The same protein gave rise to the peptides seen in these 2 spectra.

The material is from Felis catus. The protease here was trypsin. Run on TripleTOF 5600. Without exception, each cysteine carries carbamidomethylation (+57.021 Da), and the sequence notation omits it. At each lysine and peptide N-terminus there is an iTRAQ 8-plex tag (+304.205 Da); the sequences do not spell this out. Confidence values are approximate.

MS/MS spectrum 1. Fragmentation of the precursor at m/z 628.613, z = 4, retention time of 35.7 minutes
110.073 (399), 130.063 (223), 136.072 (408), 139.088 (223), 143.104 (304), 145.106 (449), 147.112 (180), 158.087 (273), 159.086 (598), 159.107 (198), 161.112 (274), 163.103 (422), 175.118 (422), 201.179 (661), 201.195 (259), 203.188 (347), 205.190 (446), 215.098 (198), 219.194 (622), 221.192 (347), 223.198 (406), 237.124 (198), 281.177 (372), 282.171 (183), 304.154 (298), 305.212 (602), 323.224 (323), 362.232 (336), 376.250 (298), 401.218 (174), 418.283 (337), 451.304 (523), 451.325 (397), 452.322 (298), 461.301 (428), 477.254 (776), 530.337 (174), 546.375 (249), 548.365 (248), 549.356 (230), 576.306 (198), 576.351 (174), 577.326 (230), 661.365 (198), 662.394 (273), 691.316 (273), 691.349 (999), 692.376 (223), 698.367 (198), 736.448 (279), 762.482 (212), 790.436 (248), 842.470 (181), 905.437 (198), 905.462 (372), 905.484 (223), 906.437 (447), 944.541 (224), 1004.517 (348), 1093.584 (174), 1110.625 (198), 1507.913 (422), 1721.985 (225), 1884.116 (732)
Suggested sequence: GDVDVDVPKLEGDLK, high
Peak labels: 305.21: whole tag, 362.23: b1, 451.33: y1, 477.25: b2, 662.39: y3-NH3, 691.35: b4, 736.45: y4, 790.44: b5, 905.46: b6, 1004.52: b7, 1507.91: y8

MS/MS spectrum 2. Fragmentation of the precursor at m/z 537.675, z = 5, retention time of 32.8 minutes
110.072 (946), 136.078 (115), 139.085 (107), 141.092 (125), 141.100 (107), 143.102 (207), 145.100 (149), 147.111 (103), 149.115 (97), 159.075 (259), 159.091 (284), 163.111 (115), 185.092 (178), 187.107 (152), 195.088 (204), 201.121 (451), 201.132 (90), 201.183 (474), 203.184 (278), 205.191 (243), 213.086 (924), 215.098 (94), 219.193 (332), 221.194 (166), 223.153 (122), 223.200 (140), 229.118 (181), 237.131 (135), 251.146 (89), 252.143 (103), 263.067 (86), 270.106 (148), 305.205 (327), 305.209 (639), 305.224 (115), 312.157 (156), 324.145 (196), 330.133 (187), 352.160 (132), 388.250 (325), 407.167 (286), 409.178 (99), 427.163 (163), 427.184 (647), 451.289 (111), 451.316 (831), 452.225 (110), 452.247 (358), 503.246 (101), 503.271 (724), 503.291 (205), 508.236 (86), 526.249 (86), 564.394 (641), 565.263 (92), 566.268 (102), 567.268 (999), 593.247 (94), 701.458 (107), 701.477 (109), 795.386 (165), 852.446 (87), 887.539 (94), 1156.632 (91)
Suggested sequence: M[+15.9949]DIDAPDVDVHGPDWHLK, high
Peak labels: 110.07: imm H, 159.09: imm W, 270.11: GPD internal, 305.21: whole tag, 352.16: DVH internal, 407.17: HGPD internal, 409.18: DVHG internal, 451.32: y1, 452.25: b1, 503.27: y10^3+, 526.25: PDVDV internal, 564.39: y2, 567.27: b2, 701.46: y3, 795.39: b4, 852.45: y12-H2O^2+, 887.54: y4, 1156.63: y7

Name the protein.
AHNAK nucleoprotein (AHNAK, A0ABI8ARF9).